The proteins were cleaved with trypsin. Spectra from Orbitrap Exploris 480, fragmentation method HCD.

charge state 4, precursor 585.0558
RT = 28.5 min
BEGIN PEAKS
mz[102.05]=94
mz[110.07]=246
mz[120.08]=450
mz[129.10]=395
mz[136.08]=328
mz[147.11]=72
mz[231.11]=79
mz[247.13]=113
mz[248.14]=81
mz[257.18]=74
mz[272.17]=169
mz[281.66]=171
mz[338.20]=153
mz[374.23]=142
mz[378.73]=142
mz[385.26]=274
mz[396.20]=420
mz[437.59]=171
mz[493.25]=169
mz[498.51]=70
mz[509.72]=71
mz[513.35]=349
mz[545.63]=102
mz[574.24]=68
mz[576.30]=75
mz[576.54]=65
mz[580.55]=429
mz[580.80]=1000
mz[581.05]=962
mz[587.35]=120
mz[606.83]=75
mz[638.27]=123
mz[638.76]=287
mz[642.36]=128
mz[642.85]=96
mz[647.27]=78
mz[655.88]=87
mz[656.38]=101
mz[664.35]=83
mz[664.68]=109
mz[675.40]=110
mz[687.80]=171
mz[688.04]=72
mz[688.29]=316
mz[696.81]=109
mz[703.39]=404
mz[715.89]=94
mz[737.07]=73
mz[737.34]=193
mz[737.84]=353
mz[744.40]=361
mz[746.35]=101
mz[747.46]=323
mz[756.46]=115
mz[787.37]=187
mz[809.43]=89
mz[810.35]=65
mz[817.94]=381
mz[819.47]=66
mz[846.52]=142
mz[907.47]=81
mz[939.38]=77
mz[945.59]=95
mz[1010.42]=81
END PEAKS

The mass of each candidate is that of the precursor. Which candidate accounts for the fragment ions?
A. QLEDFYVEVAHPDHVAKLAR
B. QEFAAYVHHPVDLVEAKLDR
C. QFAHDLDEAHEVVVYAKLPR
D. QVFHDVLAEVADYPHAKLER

C. Count of matched b and y ions: 1 for A, 1 for B, 16 for C and 1 for D.

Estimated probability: 0.99
Ion assignments: [(580.80, "p-NH3^4"), (581.05, "p-NH3^4 M+1"), (120.08, "imm. F"), (580.55, "p-H2O^4"), (737.84, "b13-NH3^2"), (513.35, "y4"), (136.08, "imm. Y"), (747.46, "y6"), (688.29, "b12-NH3^2"), (638.76, "b11-NH3^2"), (385.26, "y3"), (110.07, "imm. H"), (737.34, "b13-H2O^2"), (787.37, "b14-NH3^2"), (437.59, "y11^3"), (687.80, "b12-H2O^2"), (272.17, "y2"), (846.52, "y7"), (374.23, "y6^2"), (638.27, "b11-H2O^2"), (587.35, "y10^2"), (696.81, "b12^2"), (656.38, "y11^2 M+1"), (746.35, "b13^2"), (945.59, "y8"), (102.05, "imm. E"), (655.88, "y11^2"), (664.35, "y17^3"), (1010.42, "b9-NH3"), (248.14, "a2"), (647.27, "b11^2"), (939.38, "b8-NH3"), (257.18, "y4^2"), (688.04, "y18^3"), (498.51, "y17^4"), (574.24, "b10-NH3^2"), (810.35, "b7-NH3")]